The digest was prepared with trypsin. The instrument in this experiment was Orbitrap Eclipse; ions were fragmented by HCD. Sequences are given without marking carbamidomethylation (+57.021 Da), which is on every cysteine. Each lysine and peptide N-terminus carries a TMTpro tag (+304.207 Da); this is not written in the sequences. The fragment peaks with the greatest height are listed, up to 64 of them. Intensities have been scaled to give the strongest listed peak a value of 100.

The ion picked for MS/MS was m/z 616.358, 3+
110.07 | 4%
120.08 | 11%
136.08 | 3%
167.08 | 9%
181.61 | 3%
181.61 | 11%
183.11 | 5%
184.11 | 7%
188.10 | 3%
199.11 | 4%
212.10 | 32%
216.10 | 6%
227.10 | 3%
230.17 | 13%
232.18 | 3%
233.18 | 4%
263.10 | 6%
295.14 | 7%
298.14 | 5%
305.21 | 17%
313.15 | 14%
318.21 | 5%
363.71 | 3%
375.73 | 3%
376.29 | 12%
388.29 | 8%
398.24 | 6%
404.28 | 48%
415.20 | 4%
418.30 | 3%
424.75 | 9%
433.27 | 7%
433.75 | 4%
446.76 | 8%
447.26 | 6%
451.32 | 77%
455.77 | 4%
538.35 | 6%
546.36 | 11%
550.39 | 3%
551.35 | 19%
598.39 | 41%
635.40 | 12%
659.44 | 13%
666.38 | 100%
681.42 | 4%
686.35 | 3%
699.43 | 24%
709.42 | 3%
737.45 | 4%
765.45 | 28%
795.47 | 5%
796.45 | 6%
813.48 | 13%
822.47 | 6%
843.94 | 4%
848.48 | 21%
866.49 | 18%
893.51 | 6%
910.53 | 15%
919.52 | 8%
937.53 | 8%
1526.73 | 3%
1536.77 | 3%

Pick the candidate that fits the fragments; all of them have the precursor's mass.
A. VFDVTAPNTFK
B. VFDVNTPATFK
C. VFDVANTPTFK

(A)
Looking at matched b and y ions, we get 12 for A, 7 for B and 7 for C.

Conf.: secure, 99%
Matched peaks:
451.32	y1 +K
598.39	y2 +F
699.43	y3 +T
813.48	y4 +N
910.53	y5 +P
455.77	y5 2+
404.28	b1 +V
551.35	b2 +F
666.38	b3 +D
765.45	b4 +V
866.49	b5 +T
937.53	b6 +A
681.42	y3-H2O
795.47	y4-H2O
796.45	y4-NH3
398.24	y4-H2O 2+
893.51	y5-NH3
446.76	y5-H2O 2+
447.26	y5-NH3 2+
848.48	b5-H2O
919.52	b6-H2O
376.29	a1
737.45	a4
184.11	int PN-CO
188.10	int NT-CO
212.10	int PN
216.10	int NT
263.10	int FD
295.14	int PNT-H2O
313.15	int PNT
120.08	immonium F
305.21	cleaved tag